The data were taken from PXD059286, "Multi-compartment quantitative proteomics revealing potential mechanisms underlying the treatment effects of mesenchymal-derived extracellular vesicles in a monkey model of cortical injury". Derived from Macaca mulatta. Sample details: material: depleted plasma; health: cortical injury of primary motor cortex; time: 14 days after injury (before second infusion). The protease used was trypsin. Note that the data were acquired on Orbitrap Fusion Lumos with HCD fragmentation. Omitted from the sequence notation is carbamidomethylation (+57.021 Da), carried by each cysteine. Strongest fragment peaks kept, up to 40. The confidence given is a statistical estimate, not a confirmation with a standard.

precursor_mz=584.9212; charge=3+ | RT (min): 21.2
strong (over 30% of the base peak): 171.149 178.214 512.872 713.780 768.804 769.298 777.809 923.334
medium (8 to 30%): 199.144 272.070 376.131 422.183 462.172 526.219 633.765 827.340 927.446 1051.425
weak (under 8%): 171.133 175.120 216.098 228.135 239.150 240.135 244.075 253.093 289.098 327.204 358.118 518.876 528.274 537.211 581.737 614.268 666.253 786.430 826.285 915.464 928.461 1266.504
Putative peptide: VVQCSQKPCEDSCR
Confidence: 0.99
Mods: only the fixed ones
Calculated mass: 1751.7389 Da
Precursor mass error: +1.6 ppm
Explained intensity: 80%
Bond coverage: 11 of 13
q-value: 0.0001
Neutral mass: 1751.742 Da
Order not shown by the fragments: S5-Q6, S12-C13
Labelled peaks:
y1: 175.120
y3: 422.183
y4: 537.211
y5: 666.253
y6: 826.285
y7: 923.334
y7²⁺: 462.172
y8: 1051.425
y8²⁺: 526.219
y10²⁺: 633.765
y11²⁺: 713.780
y12²⁺: 777.809
y12³⁺: 518.876
y13²⁺: 827.340
b2: 199.144
b3: 327.204
y9-NH3²⁺: 581.737
y12-H2O²⁺: 768.804
y12-NH3²⁺: 769.298
a2: 171.149
int SQ: 216.098
int VQ: 228.135
int QC: 289.098
int QCS-H2O: 358.118
int QCS: 376.131